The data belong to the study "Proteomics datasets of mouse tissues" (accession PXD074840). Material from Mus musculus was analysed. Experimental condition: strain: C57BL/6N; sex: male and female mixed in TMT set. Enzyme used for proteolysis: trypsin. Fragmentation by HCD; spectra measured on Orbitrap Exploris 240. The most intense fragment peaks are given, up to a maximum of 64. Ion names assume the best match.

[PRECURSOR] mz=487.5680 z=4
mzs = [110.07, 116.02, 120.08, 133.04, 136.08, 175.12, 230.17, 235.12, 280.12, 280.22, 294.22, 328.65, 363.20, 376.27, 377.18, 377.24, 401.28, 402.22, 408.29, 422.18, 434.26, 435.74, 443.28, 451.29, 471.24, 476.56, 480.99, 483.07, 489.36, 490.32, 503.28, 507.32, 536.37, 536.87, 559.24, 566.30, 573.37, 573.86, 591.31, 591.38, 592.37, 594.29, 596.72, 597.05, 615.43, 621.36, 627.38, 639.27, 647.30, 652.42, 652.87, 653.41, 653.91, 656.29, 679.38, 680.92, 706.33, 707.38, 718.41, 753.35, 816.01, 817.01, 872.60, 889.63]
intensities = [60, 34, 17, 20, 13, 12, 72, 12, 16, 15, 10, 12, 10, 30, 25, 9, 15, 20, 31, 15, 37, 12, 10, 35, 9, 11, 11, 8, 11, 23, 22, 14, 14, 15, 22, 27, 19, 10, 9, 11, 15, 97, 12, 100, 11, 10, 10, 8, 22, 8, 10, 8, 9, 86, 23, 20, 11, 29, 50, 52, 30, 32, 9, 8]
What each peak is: 376.27 y1 +K(tmt), 507.32 y2 +M, 621.36 y3 +N, 718.41 y4 +P, 573.86 y6++ +AK(tmt), 680.92 y8++ +TL, 294.22 b1++ +(tmt)-K(tmt), 401.28 b3++ +TL, 872.60 b4 +A, 615.43 b5++ +K(tmt), 480.99 b7+++ +PN, 483.07 p-H2O++++, 230.17 tag ion
Call: (tmt)-K(tmt)TLAK(tmt)PNMK(tmt)
Match confidence: 90%
PTMs: a TMT 6/10/11-plex tag on the N-terminus, a TMT 6/10/11-plex tag on K1, a TMT 6/10/11-plex tag on K5 and a TMT 6/10/11-plex tag on K9; Chemical formula: C77[13C]16H163N17[15N]4O20S; Theoretical neutral mass: 1946.2522 Da; Protein: Trifunctional enzyme subunit beta, mitochondrial (Hadhb, Q99JY0); Measured neutral mass: 1946.243 Da; Order not fixed by the main ion series: T2-L3